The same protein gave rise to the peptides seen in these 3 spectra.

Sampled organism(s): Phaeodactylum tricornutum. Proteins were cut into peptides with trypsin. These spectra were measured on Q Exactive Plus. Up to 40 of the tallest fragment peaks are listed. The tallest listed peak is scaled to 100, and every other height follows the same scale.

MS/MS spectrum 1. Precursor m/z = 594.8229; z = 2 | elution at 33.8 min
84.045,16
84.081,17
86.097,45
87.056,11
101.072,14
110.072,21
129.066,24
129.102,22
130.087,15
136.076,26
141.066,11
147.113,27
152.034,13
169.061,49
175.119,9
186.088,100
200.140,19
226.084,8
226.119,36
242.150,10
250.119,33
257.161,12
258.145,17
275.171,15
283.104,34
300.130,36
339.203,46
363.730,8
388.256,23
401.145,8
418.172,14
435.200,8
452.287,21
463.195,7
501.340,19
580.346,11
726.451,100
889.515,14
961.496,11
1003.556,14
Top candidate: GQNYPQLLQK, probability 99%
Peak assignments:
84.045,16 (imm(Q-NH3))
84.081,17 (imm(K-NH3))
86.097,45 (imm(L/I))
87.056,11 (imm(N))
101.072,14 (imm(Q))
110.072,21 (?)
129.066,24 (?)
129.102,22 (y1-H2O+)
130.087,15 (y1-NH3+)
136.076,26 (imm(Y))
141.066,11 (?)
147.113,27 (y1+)
152.034,13 (?)
169.061,49 (b2-NH3+)
175.119,9 (?)
186.088,100 (b2+)
200.140,19 (?)
226.084,8 (?)
226.119,36 (int. PQ)
242.150,10 (int. QL)
250.119,33 (?)
257.161,12 (y2-H2O+)
258.145,17 (y2-NH3+)
275.171,15 (y2+)
283.104,34 (b3-NH3+)
300.130,36 (b3+)
339.203,46 (int. PQL)
363.730,8 (y6++)
388.256,23 (y3+)
401.145,8 (?)
418.172,14 (?)
435.200,8 (a4+)
452.287,21 (int. PQLL)
463.195,7 (b4+)
501.340,19 (y4+)
580.346,11 (int. PQLLQ)
726.451,100 (y6+)
889.515,14 (y7+)
961.496,11 (?)
1003.556,14 (y8+)

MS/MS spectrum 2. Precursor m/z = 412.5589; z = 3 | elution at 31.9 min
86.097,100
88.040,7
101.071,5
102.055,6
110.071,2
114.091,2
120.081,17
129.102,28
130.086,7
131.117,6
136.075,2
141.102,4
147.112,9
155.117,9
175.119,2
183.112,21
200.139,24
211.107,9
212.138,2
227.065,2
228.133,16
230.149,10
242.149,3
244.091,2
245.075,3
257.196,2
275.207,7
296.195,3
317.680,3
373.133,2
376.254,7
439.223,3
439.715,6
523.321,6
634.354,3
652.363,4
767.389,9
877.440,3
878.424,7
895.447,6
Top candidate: LNIQDEFTKK, probability 99%
Peak assignments:
86.097,100 (imm(L/I))
88.040,7 (imm(D))
101.071,5 (imm(Q))
102.055,6 (imm(E))
110.071,2 (?)
114.091,2 (?)
120.081,17 (imm(F))
129.102,28 (y1-H2O+)
130.086,7 (y1-NH3+)
131.117,6 (?)
136.075,2 (?)
141.102,4 (?)
147.112,9 (y1+)
155.117,9 (?)
175.119,2 (?)
183.112,21 (?)
200.139,24 (a2+)
211.107,9 (b2-NH3+)
212.138,2 (int. TK-H2O)
227.065,2 (int. DE-H2O)
228.133,16 (b2+)
230.149,10 (int. TK)
242.149,3 (int. IQ)
244.091,2 (int. QD)
245.075,3 (int. DE)
257.196,2 (y2-H2O+)
275.207,7 (y2+)
296.195,3 (?)
317.680,3 (y5-H2O++)
373.133,2 (int. QDE)
376.254,7 (y3+)
439.223,3 (y7-H2O++)
439.715,6 (y7-NH3++)
523.321,6 (y4+)
634.354,3 (y5-H2O+)
652.363,4 (y5+)
767.389,9 (y6+)
877.440,3 (y7-H2O+)
878.424,7 (y7-NH3+)
895.447,6 (y7+)

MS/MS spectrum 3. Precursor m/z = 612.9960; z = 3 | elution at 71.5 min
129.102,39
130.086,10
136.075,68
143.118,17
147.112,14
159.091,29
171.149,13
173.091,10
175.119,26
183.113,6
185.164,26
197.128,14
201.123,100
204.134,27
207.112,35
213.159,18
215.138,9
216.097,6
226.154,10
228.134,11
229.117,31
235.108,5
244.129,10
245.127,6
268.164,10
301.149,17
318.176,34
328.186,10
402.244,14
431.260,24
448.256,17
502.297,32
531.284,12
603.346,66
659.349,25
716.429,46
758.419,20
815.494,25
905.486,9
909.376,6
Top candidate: DLTTNSYGGIVLTALNGK, probability 99%
Peak assignments:
129.102,39 (y1-H2O+)
130.086,10 (y1-NH3+)
136.075,68 (imm(Y))
143.118,17 (?)
147.112,14 (y1+)
159.091,29 (?)
171.149,13 (?)
173.091,10 (int. TA)
175.119,26 (?)
183.113,6 (?)
185.164,26 (int. IV-CO)
197.128,14 (int. LT-H2O)
201.123,100 (a2+)
204.134,27 (y2+)
207.112,35 (?)
213.159,18 (int. IV)
215.138,9 (int. LT)
216.097,6 (int. TN)
226.154,10 (?)
228.134,11 (int. LN)
229.117,31 (b2+)
235.108,5 (?)
244.129,10 (?)
245.127,6 (?)
268.164,10 (?)
301.149,17 (y3-NH3+)
318.176,34 (y3+)
328.186,10 (?)
402.244,14 (?)
431.260,24 (y4+)
448.256,17 (?)
502.297,32 (y5+)
531.284,12 (?)
603.346,66 (y6+)
659.349,25 (?)
716.429,46 (y7+)
758.419,20 (?)
815.494,25 (y8+)
905.486,9 (?)
909.376,6 (?)

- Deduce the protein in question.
  Uncharacterized protein (PTTT1_LOCUS41998, A0A8J9SC95).

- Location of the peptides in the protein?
  LNIQDEFTKK (18-27), GQNYPQLLQK (75-84), DLTTNSYGGIVLTALNGK (146-163).

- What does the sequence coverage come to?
  They cover 20% of the protein, 38 of its 193 residues.